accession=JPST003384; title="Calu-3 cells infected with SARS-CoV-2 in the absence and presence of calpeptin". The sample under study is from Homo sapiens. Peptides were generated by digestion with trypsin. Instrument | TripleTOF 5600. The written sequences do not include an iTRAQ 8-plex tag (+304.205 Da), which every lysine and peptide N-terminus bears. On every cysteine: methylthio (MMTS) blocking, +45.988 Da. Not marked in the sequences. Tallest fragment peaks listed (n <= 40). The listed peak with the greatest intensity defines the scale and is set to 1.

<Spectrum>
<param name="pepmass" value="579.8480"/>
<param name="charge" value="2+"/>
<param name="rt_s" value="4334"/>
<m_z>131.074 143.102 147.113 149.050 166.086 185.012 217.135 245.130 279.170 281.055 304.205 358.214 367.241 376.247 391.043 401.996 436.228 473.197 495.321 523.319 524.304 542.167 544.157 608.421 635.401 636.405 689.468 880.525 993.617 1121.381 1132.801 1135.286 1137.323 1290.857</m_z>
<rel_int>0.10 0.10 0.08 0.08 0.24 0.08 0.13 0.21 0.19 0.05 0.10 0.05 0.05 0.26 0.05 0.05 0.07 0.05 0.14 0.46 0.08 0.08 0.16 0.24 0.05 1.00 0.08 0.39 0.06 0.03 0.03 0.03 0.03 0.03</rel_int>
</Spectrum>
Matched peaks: 166.086 y1, 279.170 y2, 376.247 b1, 523.319 b2, 636.405 b3, 880.525 b5, 993.617 b6, 495.321 a2, 217.135 int PF-CO, 245.130 int PF, 358.214 int FLP
Leading candidate: AFLPFLF, probability 0.99
Mods: only the fixed ones; Molecular formula: C54[13C]7H87N10[15N]O11; Precursor mass error: +2.0 ppm; Bonds covered: 5 of 6; Protein match: Polyprenal reductase (SRD5A3, Q9H8P0); Residues: 312-318; Protein's organism: Homo sapiens; Residues whose order the peaks leave open: P4-F5